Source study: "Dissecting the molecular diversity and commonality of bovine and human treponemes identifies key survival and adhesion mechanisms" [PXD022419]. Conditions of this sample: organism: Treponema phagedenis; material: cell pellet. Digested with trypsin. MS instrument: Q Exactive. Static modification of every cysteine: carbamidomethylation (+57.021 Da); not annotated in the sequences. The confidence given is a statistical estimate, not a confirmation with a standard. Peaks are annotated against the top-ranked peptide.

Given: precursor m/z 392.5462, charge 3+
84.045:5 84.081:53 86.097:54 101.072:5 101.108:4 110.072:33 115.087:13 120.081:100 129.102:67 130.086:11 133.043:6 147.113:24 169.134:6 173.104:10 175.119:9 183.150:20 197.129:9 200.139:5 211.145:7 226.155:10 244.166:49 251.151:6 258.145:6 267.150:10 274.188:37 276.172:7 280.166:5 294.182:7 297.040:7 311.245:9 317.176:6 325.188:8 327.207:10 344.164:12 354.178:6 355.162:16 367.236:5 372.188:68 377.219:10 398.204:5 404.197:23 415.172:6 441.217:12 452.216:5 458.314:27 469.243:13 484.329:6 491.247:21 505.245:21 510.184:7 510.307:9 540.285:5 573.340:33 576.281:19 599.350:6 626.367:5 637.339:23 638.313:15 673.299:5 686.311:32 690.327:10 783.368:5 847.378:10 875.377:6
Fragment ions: y1 +K at 147.113, y2 +P at 244.166, y3 +C at 404.197, y4 +T at 505.245, y5 +A at 576.281, y6 +N at 690.327, b2 +FK at 276.172, y1-H2O at 129.102, y1-NH3 at 130.086, y2-H2O at 226.155, y6-NH3 at 673.299, internal PIN at 325.188, imm(K-NH3) at 84.081, imm(L/I) at 86.097, imm(K) at 101.108, imm(F) at 120.081, imm(C(cam)) at 133.043
Candidates, best first:
- FKPINATCPK | 99%
Matched intensity: 44%
Bonds covered: 7 of 9
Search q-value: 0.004
Source protein: DNA topoisomerase 1 (topA, A0AAE6ISX4)
Observed mass: 1174.617 Da
Order not shown by the fragments: F1-K2, P3-I4